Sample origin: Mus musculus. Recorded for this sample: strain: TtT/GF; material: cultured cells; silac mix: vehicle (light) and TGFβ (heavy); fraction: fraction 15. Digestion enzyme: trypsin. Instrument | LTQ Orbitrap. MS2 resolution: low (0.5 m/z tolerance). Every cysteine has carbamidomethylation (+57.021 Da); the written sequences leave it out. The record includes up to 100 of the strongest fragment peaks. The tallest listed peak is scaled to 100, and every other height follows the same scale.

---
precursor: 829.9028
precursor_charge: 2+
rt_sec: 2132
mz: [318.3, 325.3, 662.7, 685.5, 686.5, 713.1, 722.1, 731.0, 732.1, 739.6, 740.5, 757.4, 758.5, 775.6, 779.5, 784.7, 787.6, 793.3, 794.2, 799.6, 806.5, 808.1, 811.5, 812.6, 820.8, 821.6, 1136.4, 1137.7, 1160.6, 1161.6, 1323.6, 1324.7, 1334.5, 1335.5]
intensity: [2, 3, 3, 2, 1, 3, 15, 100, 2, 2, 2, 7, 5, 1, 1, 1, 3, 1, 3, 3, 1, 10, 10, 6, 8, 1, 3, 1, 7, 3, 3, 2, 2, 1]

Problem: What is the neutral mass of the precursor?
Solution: The m/z less the proton mass (1.00728), all multiplied by 2, is 1657.791 Da.

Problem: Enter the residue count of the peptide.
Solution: It has 15 residues.

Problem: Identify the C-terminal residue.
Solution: R = arginine.

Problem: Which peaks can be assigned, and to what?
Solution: {"y13 2+": 731.0, "y13-H2O 2+": 722.1, "parent-H2O 2+": 820.8, "y11": 1160.6, "y7": 787.6, "y12": 1323.6, "y3": 325.3, "y12 2+": 662.7, "y11 isotope": 1161.6, "y12 isotope": 1324.7, "b3-H2O": 318.3, "b12": 1334.5, "b12 isotope": 1335.5}

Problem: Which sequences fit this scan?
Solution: TPHYGSQTPLHDGSR[Label:13C(6)], 0.99